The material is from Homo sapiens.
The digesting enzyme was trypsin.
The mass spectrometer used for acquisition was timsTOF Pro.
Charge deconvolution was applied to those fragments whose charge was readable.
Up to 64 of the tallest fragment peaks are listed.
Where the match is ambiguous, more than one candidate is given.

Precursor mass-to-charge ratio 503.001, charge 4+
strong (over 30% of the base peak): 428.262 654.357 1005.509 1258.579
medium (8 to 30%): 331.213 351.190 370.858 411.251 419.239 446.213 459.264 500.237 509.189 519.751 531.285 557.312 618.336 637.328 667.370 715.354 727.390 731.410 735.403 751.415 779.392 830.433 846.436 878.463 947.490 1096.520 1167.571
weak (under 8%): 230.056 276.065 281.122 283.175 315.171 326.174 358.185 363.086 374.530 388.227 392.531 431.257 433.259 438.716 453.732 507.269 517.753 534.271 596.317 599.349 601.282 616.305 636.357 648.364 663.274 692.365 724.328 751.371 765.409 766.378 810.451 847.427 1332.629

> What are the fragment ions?
y3 +GVR (331.213) | y4 +P (428.262) | y5 +E (557.312) | y6 +P (654.357) | y7 +P (751.415) | b4 (459.264) | b5 +H (596.317) | b7 +PH (830.433) | b10 2+ +PNC[Carbamidomethyl] (601.282) | b11 +G (1258.579) | y6-H2O (636.357) | y6-NH3 (637.328) | internal PVVH (433.259) | internal PHPN (446.213) | internal HPNC[Carbamidomethyl] (509.189) | internal PVVHPH (667.370)

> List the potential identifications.
YPVVHPHPNC[Carbamidomethyl]GPPEPGVR
Conf.: 99%
Next best: none